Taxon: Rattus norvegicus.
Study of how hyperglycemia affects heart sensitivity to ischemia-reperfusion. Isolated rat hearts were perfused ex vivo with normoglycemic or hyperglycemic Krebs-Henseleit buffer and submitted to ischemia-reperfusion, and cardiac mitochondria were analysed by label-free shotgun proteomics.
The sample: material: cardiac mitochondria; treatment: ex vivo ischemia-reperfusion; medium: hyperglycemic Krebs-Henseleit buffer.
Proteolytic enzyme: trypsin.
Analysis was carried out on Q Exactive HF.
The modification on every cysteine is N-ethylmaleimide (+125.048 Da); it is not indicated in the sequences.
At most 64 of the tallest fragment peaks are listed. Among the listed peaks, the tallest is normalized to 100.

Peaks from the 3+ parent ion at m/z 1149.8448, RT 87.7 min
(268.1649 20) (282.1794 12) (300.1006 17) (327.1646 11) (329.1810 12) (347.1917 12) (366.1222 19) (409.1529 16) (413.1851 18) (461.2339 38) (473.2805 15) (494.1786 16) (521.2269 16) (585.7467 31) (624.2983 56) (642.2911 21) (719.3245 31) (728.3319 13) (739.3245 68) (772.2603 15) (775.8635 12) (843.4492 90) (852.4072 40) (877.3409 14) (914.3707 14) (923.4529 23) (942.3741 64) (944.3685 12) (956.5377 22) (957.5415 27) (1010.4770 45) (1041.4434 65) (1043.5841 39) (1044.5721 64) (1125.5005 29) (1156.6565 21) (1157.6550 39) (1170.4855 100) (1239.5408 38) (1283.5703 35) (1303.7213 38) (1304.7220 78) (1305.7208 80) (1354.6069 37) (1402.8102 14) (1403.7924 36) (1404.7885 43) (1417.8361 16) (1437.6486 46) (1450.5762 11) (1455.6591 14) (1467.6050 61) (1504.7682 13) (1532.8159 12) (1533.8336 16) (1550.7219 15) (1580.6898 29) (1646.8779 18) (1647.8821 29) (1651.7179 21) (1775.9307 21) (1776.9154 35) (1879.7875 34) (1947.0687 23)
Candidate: CHQYDGLVELATICALCNDSALDYNEAK - 0.99
Modifications: only the fixed ones
Elemental formula: C148H223N37O52S3
Calculated mass: 3446.5105 Da
Precursor error: +0.6 ppm
Share of listed intensity explained: 55%
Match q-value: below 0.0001
Precursor neutral mass: 3446.513 Da
Order not shown by the fragments: C1-H2, Y4-L7, E26-K28
Peak labels:
(268.1649 20)[unknown] (282.1794 12)[unknown] (300.1006 17)[internal-CA] (327.1646 11)[unknown] (329.1810 12)[y3-H2O+] (347.1917 12)[y3+] (366.1222 19)[b2+] (409.1529 16)[unknown] (413.1851 18)[internal-ICA] (461.2339 38)[y4+] (473.2805 15)[unknown] (494.1786 16)[b3+] (521.2269 16)[b8++] (585.7467 31)[b9++] (624.2983 56)[y5+] (642.2911 21)[b10++] (719.3245 31)[b12-H2O++] (728.3319 13)[b12++] (739.3245 68)[y6+] (772.2603 15)[unknown] (775.8635 12)[b13-H2O++] (843.4492 90)[unknown] (852.4072 40)[y7+] (877.3409 14)[unknown] (914.3707 14)[unknown] (923.4529 23)[y8+] (942.3741 64)[b7+] (944.3685 12)[unknown] (956.5377 22)[unknown] (957.5415 27)[unknown] (1010.4770 45)[y9+] (1041.4434 65)[b8+] (1043.5841 39)[unknown] (1044.5721 64)[unknown] (1125.5005 29)[y10+] (1156.6565 21)[unknown] (1157.6550 39)[unknown] (1170.4855 100)[b9+] (1239.5408 38)[y11+] (1283.5703 35)[b10+] (1303.7213 38)[unknown] (1304.7220 78)[unknown] (1305.7208 80)[unknown] (1354.6069 37)[b11+] (1402.8102 14)[unknown] (1403.7924 36)[unknown] (1404.7885 43)[unknown] (1417.8361 16)[unknown] (1437.6486 46)[b12-H2O+] (1450.5762 11)[y12-NH3+] (1455.6591 14)[b12+] (1467.6050 61)[y12+] (1504.7682 13)[unknown] (1532.8159 12)[unknown] (1533.8336 16)[unknown] (1550.7219 15)[b13-H2O+] (1580.6898 29)[y13+] (1646.8779 18)[unknown] (1647.8821 29)[unknown] (1651.7179 21)[y14+] (1775.9307 21)[unknown] (1776.9154 35)[unknown] (1879.7875 34)[y15+] (1947.0687 23)[unknown]